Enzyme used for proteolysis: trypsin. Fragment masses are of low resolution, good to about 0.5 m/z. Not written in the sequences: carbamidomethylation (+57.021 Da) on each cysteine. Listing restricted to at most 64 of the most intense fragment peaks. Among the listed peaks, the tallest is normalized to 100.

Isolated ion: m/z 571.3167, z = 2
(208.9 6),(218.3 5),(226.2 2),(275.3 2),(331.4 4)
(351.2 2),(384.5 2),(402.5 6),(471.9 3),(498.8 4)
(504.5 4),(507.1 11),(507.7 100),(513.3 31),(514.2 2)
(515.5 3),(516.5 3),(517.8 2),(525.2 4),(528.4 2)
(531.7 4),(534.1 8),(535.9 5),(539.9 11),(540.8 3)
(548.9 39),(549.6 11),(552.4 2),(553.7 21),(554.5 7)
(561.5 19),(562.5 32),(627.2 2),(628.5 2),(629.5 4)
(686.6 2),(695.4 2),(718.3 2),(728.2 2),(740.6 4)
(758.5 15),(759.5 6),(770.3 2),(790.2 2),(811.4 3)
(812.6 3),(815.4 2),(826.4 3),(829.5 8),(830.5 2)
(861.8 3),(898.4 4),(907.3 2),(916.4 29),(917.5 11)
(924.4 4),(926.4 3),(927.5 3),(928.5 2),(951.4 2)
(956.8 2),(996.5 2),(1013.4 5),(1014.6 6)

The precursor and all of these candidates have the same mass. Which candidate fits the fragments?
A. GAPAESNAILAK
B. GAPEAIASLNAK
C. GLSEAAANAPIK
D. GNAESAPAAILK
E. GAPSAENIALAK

(E)

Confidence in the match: very strong, 99%
Annotation:
  218.3 y2
  331.4 y3
  402.5 y4
  515.5 y5
  629.5 y6
  758.5 y7
  829.5 y8
  916.4 y9
  507.7 y10++
  226.2 b3
  513.3 b6
  627.2 b7
  562.5 precursor-H2O++
  514.2 b6 isotope
  759.5 y7 isotope
  830.5 y8 isotope
  917.5 y9 isotope